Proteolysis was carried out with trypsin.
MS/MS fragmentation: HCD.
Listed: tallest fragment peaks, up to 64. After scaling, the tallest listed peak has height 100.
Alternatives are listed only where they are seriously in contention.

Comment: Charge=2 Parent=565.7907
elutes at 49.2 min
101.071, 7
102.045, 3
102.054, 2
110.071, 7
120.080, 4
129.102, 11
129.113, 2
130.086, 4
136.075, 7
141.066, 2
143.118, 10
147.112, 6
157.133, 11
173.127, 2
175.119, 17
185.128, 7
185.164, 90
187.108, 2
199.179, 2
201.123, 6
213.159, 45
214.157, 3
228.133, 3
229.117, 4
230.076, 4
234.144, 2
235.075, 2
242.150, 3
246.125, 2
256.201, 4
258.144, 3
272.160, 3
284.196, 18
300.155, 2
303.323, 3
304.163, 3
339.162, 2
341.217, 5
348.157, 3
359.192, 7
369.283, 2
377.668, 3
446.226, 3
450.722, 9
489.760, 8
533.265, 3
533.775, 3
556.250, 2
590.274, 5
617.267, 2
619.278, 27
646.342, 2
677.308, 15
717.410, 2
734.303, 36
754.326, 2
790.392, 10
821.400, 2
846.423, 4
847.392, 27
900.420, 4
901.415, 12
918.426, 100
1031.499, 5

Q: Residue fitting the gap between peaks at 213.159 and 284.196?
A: Delta = 71.037; match: alanine (A) (residue mass 71.037).

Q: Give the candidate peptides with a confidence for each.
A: VIALDSNNER
Estimated confidence: confident

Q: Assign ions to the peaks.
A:
- imm E, 102.054
- imm R, 129.113
- int IA-CO, 157.133
- y1, 175.119
- int IA, 185.128
- a2, 185.164
- int LD-CO, 201.123
- b2, 213.159
- int LD, 229.117
- a3, 256.201
- b3, 284.196
- int ALD, 300.155
- y2, 304.163
- y5, 619.278
- y6, 734.303
- y7, 847.392
- y8-H2O, 900.420
- y8, 918.426

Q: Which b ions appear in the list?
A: b2 and b3.